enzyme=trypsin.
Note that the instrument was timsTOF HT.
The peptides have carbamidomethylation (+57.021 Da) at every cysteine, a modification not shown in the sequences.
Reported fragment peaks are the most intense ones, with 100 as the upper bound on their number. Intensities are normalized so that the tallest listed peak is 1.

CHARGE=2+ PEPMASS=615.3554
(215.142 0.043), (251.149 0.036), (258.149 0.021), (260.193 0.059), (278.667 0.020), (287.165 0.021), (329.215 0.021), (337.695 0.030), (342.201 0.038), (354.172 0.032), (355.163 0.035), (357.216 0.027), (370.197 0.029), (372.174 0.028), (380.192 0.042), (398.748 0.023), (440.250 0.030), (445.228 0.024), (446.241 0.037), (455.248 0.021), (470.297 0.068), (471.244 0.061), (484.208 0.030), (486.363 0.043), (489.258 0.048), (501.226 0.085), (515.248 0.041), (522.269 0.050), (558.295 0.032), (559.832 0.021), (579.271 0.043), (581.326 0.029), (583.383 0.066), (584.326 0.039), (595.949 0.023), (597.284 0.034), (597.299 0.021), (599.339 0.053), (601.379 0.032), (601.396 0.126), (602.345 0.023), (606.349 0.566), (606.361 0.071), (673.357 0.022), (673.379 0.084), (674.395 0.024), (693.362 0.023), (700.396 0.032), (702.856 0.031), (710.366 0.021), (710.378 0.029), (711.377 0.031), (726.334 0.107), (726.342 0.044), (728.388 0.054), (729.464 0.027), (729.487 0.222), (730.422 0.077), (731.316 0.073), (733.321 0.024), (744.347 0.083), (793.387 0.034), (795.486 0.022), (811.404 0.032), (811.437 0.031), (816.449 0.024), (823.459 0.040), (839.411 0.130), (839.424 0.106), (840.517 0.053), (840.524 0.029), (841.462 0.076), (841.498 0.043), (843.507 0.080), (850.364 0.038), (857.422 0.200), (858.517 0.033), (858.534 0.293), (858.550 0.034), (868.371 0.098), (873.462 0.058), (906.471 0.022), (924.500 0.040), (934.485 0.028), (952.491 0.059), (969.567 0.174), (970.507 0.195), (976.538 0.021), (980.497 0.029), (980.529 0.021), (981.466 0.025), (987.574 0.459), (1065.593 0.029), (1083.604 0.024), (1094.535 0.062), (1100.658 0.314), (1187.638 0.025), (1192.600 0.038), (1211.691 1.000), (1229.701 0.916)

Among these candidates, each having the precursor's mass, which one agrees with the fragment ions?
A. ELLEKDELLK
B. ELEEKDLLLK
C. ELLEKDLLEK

Pick B, ELEEKDLLLK. Matched b and y ions stand at 7 for A, 13 for B and 5 for C.

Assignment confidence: 0.99
What each peak is: 215.142: a2; 260.193: y2; 342.201: int(DLL); 354.172: b3-H2O; 357.216: int(KDL); 372.174: b3; 470.297: int(KDLL); 486.363: y4; 501.226: b4; 583.383: y5-H2O; 601.396: y5; 606.349: precursor-H2O(2+); 726.334: b6-H2O; 729.487: y6; 744.347: b6; 839.411: b7-H2O; 840.517: y7-H2O; 841.498: y7-NH3; 857.422: b7; 858.534: y7; 952.491: b8-H2O; 969.567: y8-H2O; 970.507: b8; 987.574: y8; 1065.593: b9-H2O; 1083.604: b9; 1100.658: y9; 1229.701: precursor
Likely interfering peptide: HIHTLAEAYGATVILHTDHCAK (4+, m/z 615.31): 251.149: b2; 489.258: b4; 602.345: b5; 673.379: b6; 731.316: y6; 868.371: y7; 873.462: b8